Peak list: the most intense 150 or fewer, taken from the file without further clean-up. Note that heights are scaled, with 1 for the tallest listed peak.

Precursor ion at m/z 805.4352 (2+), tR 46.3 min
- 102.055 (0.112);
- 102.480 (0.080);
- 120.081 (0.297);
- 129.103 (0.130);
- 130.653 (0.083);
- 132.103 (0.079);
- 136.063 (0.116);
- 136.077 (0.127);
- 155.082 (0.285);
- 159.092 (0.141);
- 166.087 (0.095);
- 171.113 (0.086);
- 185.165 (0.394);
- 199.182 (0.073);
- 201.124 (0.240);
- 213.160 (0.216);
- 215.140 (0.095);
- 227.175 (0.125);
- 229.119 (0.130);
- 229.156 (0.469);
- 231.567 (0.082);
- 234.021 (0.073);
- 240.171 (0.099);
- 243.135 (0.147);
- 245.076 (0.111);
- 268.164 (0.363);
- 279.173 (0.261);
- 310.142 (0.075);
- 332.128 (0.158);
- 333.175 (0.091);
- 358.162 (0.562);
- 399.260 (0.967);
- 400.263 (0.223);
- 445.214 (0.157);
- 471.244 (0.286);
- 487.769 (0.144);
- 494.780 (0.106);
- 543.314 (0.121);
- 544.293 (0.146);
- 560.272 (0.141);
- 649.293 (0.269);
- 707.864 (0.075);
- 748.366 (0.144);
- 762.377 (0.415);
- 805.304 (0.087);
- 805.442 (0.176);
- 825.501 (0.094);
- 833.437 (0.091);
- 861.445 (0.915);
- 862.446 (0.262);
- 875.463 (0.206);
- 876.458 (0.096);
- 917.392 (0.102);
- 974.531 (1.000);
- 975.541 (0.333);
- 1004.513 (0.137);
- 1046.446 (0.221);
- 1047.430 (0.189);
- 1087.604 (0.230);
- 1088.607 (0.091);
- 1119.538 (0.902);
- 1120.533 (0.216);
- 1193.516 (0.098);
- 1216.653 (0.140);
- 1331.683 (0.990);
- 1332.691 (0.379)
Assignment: VIPHEDGLLLEDIF
Posterior probability: 45%
Other contenders: VIPHEDGILLEDIF 45%
Observed mass: 1608.856 Da
Assigned peaks (first sequence):
166.087 → y1
279.173 → y2
213.160 → b2
748.366 → b7
861.445 → b8
974.531 → b9
487.769 → b9++
1087.604 → b10
1216.653 → b11
1331.683 → b12
185.165 → a2
358.162 → int LED
471.244 → int LLED
649.293 → int PHEDGL
102.055 → immonium E
120.081 → immonium F
862.446 → b8 isotope
975.541 → b9 isotope
1088.607 → b10 isotope
1332.691 → b12 isotope

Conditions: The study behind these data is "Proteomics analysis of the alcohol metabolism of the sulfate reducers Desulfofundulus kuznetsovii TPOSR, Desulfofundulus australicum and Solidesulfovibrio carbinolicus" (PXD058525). Sample conditions: organism: Desulfofundulus kuznetsovii; strain: TPOSR; material: cells; genotype: wild type; treatment: electron donor: butanol; dose: 5 mM; medium: sulfate basal medium with cobalt and vitamin B12; time: mid-exponential phase; setting: 55 °C. Enzyme: trypsin. Note that the data were acquired on Orbitrap Exploris 480 with HCD fragmentation.